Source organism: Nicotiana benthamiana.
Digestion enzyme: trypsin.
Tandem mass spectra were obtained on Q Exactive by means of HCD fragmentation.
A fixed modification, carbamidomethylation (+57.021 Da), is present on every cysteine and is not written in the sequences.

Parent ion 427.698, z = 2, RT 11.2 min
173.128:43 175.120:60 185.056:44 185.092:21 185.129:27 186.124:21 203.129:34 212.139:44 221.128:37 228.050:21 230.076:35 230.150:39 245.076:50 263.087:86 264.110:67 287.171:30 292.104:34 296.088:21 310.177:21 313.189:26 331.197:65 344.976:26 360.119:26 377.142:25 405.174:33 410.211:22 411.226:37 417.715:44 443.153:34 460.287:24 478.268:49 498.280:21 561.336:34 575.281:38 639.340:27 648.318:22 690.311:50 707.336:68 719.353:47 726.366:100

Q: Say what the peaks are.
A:
y2: 263.087
b2: 230.150
b3: 331.197
b4: 478.268
b6: 707.336
y2-H2O: 245.076
b2-H2O: 212.139
b3-H2O: 313.189
b5-NH3: 575.281
b6-NH3: 690.311

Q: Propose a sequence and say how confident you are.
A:
* KTTFNDE (strong, 95%)

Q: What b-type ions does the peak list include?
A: b2, b3, b4 and b6.

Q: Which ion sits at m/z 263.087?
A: It is y2 at m/z 263.087: the last 2 residues (DE), charge 1+.